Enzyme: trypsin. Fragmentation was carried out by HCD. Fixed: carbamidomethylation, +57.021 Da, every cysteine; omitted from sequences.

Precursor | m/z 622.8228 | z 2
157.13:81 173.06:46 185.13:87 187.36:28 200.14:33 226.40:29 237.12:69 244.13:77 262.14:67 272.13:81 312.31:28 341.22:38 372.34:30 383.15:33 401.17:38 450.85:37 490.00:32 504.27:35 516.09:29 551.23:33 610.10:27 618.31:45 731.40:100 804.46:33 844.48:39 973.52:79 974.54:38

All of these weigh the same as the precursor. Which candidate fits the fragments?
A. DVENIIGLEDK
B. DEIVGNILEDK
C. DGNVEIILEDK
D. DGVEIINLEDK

Answer: D, DGVEIINLEDK.

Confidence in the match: 99%
Ion assignments:
mz,ion
173.06,b(2)
244.13,a(3)
262.14,y(2)
272.13,b(3)
383.15,b(4)-H2O
401.17,b(4)
504.27,y(4)
618.31,y(5)
731.40,y(6)
844.48,y(7)
973.52,y(8)